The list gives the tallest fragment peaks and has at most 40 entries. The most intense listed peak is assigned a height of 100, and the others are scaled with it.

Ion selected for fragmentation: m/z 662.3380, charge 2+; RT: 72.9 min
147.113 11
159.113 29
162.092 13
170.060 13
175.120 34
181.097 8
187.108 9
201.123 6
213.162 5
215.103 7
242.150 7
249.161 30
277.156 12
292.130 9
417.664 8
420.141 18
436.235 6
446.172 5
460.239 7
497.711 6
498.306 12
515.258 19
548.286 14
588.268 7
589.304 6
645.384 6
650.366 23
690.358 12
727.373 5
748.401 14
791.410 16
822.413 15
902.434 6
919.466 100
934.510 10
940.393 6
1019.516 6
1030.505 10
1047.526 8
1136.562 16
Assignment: IYQPGDTINFR (very high, 99%)
Chemical formula: C60H90N16O18
Monoisotopic mass: 1322.6619 Da
Explained intensity: 50%
Organism: Bombyx mori
Stretches of unproven order: I1-Y2, G5-D6, T7-I8, N9-F10
Assigned peaks: y1 175.120, a2 249.161, b2 277.156, internal YQ 292.130, y3 436.235, y8²⁺ 460.239, y9-H2O²⁺ 515.258, y5 650.366, y7 822.413, y8-NH3 902.434, y8 919.466, y9-NH3 1030.505, y9 1047.526

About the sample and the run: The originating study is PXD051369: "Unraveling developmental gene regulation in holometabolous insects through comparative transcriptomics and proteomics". Origin (species): Bombyx mori. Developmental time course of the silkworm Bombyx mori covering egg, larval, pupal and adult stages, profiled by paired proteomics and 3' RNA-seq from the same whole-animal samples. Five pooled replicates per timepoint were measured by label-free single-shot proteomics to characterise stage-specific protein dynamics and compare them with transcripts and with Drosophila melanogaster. The sample: material: whole animal; time: pupa, day 3 post-pupation; stage: pupa. The protein sample was treated with trypsin for digestion. Instrument used: Orbitrap Exploris 480. Fragmentation used: HCD.